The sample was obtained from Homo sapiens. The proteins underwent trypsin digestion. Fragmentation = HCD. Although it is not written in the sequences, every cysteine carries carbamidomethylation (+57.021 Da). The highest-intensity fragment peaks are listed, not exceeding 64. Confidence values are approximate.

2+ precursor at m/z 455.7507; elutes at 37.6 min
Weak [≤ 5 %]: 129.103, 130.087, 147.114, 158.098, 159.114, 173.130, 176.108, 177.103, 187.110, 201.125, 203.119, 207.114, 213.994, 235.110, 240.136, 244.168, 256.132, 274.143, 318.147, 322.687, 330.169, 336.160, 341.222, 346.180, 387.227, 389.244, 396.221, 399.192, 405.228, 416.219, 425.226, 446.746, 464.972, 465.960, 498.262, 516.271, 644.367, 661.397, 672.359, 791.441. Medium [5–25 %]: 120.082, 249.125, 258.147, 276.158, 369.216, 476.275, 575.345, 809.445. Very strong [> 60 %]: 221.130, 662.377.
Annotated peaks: 147.11 is y1, 276.16 is y2, 389.24 is y3, 476.28 is y4, 575.35 is y5, 662.38 is y6, 809.45 is y7, 405.23 is y7++, 249.13 is b2, 336.16 is b3, 129.10 is y1-H2O, 130.09 is y1-NH3, 258.15 is y2-H2O, 644.37 is y6-H2O, 322.69 is y6-H2O++, 791.44 is y7-H2O, 396.22 is y7-H2O++, 318.15 is b3-H2O, 221.13 is a2, 446.75 is prec-H2O++, 159.11 is internal SV-CO, 173.13 is internal SL-CO, 187.11 is internal SV, 201.13 is internal SL, 207.11 is internal FS-CO, 235.11 is internal FS, 256.13 is internal SVS-H2O, 274.14 is internal SVS, 330.17 is internal SLQ(+0.98), 387.23 is internal SVSL, 120.08 is F immonium
Candidates:
- TFSVSLQ(+0.98)K, very strong, 99%
Monoisotopic mass: 909.4807 Da; Protein: Exocyst complex component 6 (EXOC6, Q8TAG9); Position in protein: 227-234; Taxon: Homo sapiens; Precursor neutral mass: 909.487 Da